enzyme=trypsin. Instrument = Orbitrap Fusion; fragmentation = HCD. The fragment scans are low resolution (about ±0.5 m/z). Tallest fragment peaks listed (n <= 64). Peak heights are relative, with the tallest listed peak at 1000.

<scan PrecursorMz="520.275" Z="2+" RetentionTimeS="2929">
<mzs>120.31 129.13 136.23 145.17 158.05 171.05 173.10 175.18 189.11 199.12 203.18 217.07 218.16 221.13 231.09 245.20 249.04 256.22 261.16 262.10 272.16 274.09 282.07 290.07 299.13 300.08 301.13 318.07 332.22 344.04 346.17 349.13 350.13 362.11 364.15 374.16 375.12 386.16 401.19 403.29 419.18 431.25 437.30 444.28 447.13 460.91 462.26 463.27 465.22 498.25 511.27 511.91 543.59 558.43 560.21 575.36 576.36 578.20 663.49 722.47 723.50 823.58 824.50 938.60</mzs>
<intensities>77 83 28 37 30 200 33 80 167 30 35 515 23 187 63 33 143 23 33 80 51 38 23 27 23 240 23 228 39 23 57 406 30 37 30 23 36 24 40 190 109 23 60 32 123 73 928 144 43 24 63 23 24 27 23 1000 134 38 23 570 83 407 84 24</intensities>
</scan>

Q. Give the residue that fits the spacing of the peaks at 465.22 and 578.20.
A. Gap: 112.98 | Match: leucine or isoleucine (L/I) | Residue mass: 113.08

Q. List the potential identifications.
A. TDTFILSSR (0.99)

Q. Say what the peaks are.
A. 175.18 y1; 262.10 y2; 349.13 y3; 462.26 y4; 575.36 y5; 722.47 y6; 823.58 y7; 938.60 y8; 217.07 b2; 318.07 b3; 465.22 b4; 578.20 b5; 158.05 y1-NH3; 245.20 y2-NH3; 332.22 y3-NH3; 444.28 y4-H2O; 403.29 y7-H2O 2+; 199.12 b2-H2O; 300.08 b3-H2O; 447.13 b4-H2O; 560.21 b5-H2O; 189.11 a2; 290.07 a3; 511.27 p-H2O 2+; 350.13 y3 isotope; 463.27 y4 isotope; 576.36 y5 isotope; 723.50 y6 isotope; 824.50 y7 isotope

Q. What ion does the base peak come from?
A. m/z 575.36 is assigned as y5, that is, the last 5 residues (ILSSR), charge 1+.

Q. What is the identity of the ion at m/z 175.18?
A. The identity of the m/z 175.18 peak is y1: the last residue (R), charge 1+.

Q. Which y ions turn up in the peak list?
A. y1, y2, y3, y4, y5, y6, y7 and y8.

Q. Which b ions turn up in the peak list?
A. b2, b3, b4 and b5.